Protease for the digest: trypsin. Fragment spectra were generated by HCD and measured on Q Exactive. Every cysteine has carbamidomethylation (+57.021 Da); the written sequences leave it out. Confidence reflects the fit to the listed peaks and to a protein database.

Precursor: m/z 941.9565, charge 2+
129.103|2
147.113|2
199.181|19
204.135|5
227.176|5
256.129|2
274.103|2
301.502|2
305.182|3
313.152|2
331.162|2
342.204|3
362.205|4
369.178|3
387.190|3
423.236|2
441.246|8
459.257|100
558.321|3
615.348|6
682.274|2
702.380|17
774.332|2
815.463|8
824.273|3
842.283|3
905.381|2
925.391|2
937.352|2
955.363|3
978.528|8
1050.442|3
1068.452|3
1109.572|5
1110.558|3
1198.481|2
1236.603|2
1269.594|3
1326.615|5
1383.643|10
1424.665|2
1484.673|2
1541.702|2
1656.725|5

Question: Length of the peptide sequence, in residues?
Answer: Peptide length = 19 residues.

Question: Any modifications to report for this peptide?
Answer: Nope.

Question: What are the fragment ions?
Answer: {"147.113": "y1", "204.135": "y2", "305.182": "y3", "362.205": "y4", "459.257": "y5", "558.321": "y6", "615.348": "y7", "702.380": "y8", "815.463": "y9", "978.528": "y10", "1109.572": "y11", "1269.594": "y12", "1326.615": "y13", "1383.643": "y14", "1484.673": "y15", "1541.702": "y16", "1656.725": "y17", "227.176": "b2", "342.204": "b3", "905.381": "b9", "1068.452": "b10", "1424.665": "b14", "129.103": "y1-H2O", "441.246": "y5-H2O", "1050.442": "b10-H2O", "199.181": "a2", "256.129": "internal-PGT", "274.103": "internal-DGT", "313.152": "internal-PGTG", "387.190": "internal-IDGT"}

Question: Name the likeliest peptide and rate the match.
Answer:
  LIDGTGGCMYISGVPGTGK: 90%
  LLDGTGGCMYISGVPGTGK: 5%
Leucine and isoleucine cannot be told apart here.

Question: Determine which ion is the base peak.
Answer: m/z 459.257 = y5; the last 5 residues (PGTGK), charge 1+.

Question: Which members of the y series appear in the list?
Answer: y1, y2, y3, y4, y5, y6, y7, y8, y9, y10, y11, y12, y13, y14, y15, y16 and y17.

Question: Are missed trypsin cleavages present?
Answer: It has none.